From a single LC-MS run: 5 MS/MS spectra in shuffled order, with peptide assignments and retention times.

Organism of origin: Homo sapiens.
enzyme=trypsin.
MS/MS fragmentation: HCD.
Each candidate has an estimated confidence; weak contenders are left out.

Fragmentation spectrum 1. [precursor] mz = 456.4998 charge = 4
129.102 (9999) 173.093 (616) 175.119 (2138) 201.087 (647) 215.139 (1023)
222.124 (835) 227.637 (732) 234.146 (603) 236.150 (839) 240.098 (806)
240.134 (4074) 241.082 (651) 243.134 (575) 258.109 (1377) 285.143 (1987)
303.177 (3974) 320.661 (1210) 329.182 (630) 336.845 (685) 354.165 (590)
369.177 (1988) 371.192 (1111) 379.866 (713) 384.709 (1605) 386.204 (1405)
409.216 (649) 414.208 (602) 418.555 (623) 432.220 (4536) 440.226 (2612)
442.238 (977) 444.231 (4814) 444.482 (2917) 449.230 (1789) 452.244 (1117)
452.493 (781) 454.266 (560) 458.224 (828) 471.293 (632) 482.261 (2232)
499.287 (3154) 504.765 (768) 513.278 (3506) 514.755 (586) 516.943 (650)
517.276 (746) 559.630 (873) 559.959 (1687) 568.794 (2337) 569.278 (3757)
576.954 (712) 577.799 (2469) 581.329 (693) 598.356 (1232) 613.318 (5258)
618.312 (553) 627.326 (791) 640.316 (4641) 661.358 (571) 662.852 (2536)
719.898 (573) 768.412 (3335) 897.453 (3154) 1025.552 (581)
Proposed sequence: KQEIVAEKEKAHEGAR (confidence 99%)
Peak identities: 613.318 (y11²⁺); 640.316 (y6); 432.220 (y4); 240.134 (b2-NH3); 303.177 (y3); 569.278 (y5); 513.278 (y9²⁺); 768.412 (y7); 499.287 (b4); 897.453 (y8); 440.226 (y8-H2O²⁺); 662.852 (y12²⁺); 577.799 (y10²⁺); 568.794 (y10-H2O²⁺); 482.261 (b4-NH3); 175.119 (y1); 369.177 (b3-NH3); 285.143 (y5²⁺); 449.230 (y8²⁺); 384.709 (y7²⁺); 386.204 (b3); 258.109 (int. QE); 598.356 (b5); 320.661 (y6²⁺); 452.244 (precursor-NH3⁴⁺); 371.192 (int. QEI); 215.139 (int. EI-CO); 442.238 (y12³⁺); 458.224 (int. AEKE); 240.098 (int. QE-H2O); 452.493 (precursor-NH3⁴⁺ iso1); 504.765 (y9-NH3²⁺); 581.329 (b5-NH3); 409.216 (y11³⁺); 201.087 (int. AE); 471.293 (a4); 329.182 (int. AEK); 173.093 (int. AE-CO); 414.208 (y4-H2O); 1025.552 (y9); 243.134 (int. EI)
Elution time: 10.3 minutes

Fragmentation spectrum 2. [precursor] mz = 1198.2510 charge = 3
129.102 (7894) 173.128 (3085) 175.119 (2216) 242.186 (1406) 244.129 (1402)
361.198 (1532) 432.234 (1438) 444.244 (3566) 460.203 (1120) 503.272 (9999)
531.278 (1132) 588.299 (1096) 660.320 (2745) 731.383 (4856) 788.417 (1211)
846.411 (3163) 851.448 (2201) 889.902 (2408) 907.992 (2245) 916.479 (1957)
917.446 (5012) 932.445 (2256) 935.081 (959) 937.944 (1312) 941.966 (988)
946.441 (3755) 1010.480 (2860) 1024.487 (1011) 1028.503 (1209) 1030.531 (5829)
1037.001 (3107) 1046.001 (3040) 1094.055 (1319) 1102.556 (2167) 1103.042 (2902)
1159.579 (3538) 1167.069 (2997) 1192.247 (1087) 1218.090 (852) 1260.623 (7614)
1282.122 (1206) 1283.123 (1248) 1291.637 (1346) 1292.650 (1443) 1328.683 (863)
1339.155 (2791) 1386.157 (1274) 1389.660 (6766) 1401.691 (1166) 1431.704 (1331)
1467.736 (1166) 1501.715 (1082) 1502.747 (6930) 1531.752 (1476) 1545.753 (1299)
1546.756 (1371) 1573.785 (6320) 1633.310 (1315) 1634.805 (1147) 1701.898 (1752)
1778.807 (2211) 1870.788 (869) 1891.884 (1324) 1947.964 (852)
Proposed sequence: SIKDSEKQC[+57.0215]SKQEDDIKALETELADLDAAWR (confidence 99%)
Peak identities: 503.272 (y4); 1260.623 (y11); 1502.747 (y13); 1389.660 (y12); 1573.785 (y14); 1030.531 (y9); 917.446 (y8); 731.383 (y6); 946.441 (b16²⁺); 444.244 (b4); 1159.579 (y10); 846.411 (y7); 1037.001 (b18-H2O²⁺); 173.128 (a2); 1046.001 (b18²⁺); 1167.069 (b20²⁺); 1010.480 (b17²⁺); 1339.155 (y23²⁺); 660.320 (b6); 889.902 (b15²⁺); 907.992 (y16²⁺); 175.119 (y1); 1778.807 (b15); 851.448 (y15²⁺); 1102.556 (b19²⁺); 916.479 (b8); 1701.898 (y15); 361.198 (y2); 1531.752 (y26²⁺); 1292.650 (b11 iso1); 432.234 (y3); 242.186 (int. IK); 244.129 (int. KD); 1291.637 (b11); 1431.704 (b25²⁺); 1891.884 (b16); 1094.055 (b19-NH3²⁺); 937.944 (b16-NH3²⁺); 1545.753 (b27²⁺); 788.417 (b7); 1282.122 (b22²⁺); 1401.691 (b12-H2O); 531.278 (b5); 460.203 (int. KDSE); 1192.247 (precursor-H2O³⁺)
Elution time: 69.8 minutes

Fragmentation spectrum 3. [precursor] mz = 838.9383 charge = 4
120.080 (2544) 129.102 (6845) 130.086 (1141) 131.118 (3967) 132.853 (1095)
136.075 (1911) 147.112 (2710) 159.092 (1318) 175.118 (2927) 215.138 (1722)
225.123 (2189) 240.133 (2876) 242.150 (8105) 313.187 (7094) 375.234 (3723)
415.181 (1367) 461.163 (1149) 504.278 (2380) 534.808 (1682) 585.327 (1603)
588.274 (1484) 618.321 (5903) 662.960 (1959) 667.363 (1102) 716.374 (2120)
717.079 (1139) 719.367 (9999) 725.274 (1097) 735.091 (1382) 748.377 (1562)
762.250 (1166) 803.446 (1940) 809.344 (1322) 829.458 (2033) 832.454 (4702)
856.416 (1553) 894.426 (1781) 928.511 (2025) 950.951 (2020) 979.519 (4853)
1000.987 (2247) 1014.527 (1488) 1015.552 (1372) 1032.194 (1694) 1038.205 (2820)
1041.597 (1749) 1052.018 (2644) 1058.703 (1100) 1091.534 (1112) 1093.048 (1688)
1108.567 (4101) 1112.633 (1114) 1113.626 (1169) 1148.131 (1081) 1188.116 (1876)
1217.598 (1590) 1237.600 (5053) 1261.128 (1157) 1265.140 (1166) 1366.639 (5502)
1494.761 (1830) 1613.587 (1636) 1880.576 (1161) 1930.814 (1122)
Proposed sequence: IQALQKEKETLAVNYEKEEEFLTNELSR (confidence 99%)
Peak identities: 719.367 (y6); 242.150 (b2); 313.187 (b3); 618.321 (y5); 1366.639 (y11); 1237.600 (y10); 979.519 (y8); 832.454 (y7); 1108.567 (y9); 375.234 (y3); 175.118 (y1); 120.080 (imm F); 504.278 (y4); 225.123 (b2-NH3); 950.951 (y15²⁺); 136.075 (imm Y); 1494.761 (y12); 215.138 (int. TL); 534.808 (b9²⁺); 585.327 (b10²⁺); 1261.128 (b21²⁺); 1091.534 (y9-NH3)
Elution time: 63.1 minutes

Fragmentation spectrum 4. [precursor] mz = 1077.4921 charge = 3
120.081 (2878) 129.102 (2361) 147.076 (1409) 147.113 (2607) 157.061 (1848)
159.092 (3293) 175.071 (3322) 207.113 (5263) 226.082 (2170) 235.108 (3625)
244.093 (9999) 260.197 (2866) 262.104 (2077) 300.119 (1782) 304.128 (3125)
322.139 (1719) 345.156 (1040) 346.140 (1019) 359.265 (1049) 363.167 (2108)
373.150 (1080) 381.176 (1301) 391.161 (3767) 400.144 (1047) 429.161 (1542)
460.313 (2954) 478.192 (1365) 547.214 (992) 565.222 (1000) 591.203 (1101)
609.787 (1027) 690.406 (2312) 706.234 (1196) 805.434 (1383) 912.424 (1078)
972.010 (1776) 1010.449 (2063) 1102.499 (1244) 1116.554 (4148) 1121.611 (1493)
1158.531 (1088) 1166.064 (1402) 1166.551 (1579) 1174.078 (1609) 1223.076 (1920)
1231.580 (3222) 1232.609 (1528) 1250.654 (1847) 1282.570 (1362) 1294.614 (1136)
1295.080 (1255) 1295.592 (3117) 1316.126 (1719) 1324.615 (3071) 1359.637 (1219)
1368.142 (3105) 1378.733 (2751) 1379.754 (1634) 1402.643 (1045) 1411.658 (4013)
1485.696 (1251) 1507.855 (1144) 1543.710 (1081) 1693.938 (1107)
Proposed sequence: SSSFSSWDDSSDSYWKKETSKDTETVLK (confidence 99%)
Peak identities: 244.093 (b3-H2O); 207.113 (int. SF-CO); 1116.554 (y19²⁺); 1411.658 (y24²⁺); 391.161 (b4-H2O); 235.108 (int. SF); 175.071 (b2); 159.092 (imm W); 1231.580 (y21²⁺); 304.128 (int. SSF-H2O); 1368.142 (y23²⁺); 1324.615 (y22²⁺); 460.313 (y4); 120.081 (imm F); 260.197 (y2); 1378.733 (y12); 147.113 (y1); 129.102 (y1-H2O); 690.406 (y6); 262.104 (b3); 1223.076 (y21-NH3²⁺); 157.061 (b2-H2O); 1250.654 (y11); 972.010 (y16²⁺); 322.139 (int. SSF); 1316.126 (y22-NH3²⁺); 1174.078 (y20²⁺); 1121.611 (y10); 147.076 (a2); 805.434 (y7); 478.192 (b5-H2O); 1359.637 (y23-NH3²⁺); 359.265 (y3); 1402.643 (y24-H2O²⁺); 565.222 (b6-H2O)
Elution time: 52.6 minutes

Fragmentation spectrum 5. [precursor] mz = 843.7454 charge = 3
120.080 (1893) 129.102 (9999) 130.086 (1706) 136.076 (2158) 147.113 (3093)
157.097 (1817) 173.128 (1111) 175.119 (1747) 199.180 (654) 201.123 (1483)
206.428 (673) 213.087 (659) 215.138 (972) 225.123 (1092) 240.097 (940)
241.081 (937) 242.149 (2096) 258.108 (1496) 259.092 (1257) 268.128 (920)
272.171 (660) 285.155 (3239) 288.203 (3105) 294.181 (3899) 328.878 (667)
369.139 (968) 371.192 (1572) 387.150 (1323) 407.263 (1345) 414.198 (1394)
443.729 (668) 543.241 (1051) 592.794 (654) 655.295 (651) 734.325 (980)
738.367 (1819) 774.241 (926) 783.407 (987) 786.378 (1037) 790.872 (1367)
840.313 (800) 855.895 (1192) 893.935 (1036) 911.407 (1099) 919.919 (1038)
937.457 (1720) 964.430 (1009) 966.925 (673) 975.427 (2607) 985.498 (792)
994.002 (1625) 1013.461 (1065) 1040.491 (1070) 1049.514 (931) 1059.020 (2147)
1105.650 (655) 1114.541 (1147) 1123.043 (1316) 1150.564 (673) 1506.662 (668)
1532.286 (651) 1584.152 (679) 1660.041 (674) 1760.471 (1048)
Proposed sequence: [+43.0058]-IQEELSALRAEHQQDSEDLFK (confidence 99%)
Peak identities: 129.102 (a1); 294.181 (y2); 285.155 (b2); 147.113 (y1); 120.080 (imm F); 738.367 (y6); 157.097 (b1); 937.457 (y16²⁺); 130.086 (y1-NH3); 994.002 (y17²⁺); 258.108 (int. QE); 201.123 (int. LS); 414.198 (b3); 407.263 (y3); 387.150 (int. QEE); 1123.043 (y19²⁺); 259.092 (int. EE); 173.128 (int. LS-CO); 543.241 (b4); 893.935 (y15²⁺); 964.430 (y8-NH3); 369.139 (int. QEE-H2O); 240.097 (int. QE-H2O); 241.081 (int. EE-H2O); 1049.514 (y18-H2O²⁺); 268.128 (b2-NH3)
Elution time: 64.2 minutes